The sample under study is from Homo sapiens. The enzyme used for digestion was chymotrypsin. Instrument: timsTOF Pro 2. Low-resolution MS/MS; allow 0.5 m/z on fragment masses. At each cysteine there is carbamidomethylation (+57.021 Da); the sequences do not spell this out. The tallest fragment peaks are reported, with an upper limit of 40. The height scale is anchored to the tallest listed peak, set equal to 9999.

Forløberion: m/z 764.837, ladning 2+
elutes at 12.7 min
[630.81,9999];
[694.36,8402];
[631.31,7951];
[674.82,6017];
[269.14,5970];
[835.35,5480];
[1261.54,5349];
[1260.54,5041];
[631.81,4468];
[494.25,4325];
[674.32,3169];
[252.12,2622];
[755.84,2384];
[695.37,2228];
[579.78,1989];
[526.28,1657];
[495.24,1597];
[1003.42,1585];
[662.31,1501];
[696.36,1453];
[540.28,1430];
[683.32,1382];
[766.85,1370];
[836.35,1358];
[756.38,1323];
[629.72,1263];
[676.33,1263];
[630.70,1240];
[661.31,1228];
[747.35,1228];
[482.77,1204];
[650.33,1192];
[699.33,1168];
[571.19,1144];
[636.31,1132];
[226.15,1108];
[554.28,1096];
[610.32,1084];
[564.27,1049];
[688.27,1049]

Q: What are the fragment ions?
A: y4 526.28; y6 694.36; y12(2+) 699.33; b4 494.25; b7 835.35; b9 1003.42; b12(2+) 674.32; y6-H2O 676.33; y2-NH3 or b2-NH3 252.12; y2 or b2 269.14; y11(2+) or b11(2+) 630.81; y11 or b11 1260.54; precursor-H2O(2+) 755.84; b4 13C 495.24; y6 13C 695.37; b7 13C 836.35

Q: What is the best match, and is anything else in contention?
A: MHPQPEDPAKESY
Certainty: 99%